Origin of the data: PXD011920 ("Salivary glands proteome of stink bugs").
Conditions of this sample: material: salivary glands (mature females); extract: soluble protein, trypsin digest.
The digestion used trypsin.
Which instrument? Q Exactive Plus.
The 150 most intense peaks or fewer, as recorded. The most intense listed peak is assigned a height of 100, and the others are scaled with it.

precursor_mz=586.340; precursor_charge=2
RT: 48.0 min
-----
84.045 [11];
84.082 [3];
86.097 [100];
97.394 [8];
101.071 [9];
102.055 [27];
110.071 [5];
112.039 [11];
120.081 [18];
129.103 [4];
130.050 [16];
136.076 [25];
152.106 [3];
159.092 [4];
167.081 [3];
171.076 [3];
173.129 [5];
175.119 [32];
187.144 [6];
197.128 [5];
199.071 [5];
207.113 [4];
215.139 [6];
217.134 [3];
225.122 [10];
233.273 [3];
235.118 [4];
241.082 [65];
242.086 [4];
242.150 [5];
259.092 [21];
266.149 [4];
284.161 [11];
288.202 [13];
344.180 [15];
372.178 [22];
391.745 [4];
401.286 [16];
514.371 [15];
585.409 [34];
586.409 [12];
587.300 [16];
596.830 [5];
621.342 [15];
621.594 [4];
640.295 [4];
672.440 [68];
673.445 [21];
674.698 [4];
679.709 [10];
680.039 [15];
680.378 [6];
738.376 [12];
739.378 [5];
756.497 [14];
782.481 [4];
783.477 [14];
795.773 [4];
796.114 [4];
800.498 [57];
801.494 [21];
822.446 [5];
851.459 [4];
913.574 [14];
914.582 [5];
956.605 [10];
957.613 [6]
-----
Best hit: (+42.01)-SELQSALLLR (99%)
Molecular formula: C51H90N14O17 | Monoisotopic mass: 1170.6608 Da | Bond coverage: 8 of 9 | Neutral mass: 1170.665 Da | Order taken from the database: S5-A6
Interpreted peaks:
mz,ion
84.045,E-18 immonium
86.097,L/I immonium
101.071,Q immonium
102.055,a1
130.050,b1
175.119,y1
241.082,b2-18
242.086,b2-18 isotope
242.150,internal-LQ
259.092,b2
288.202,y2
344.180,a3
372.178,b3
391.745,y7-18^2
401.286,y3
514.371,y4
640.295,b6-18
672.440,y6
673.445,y6 isotope
782.481,y7-18
783.477,y7-17
800.498,y7
913.574,y8
914.582,y8 isotope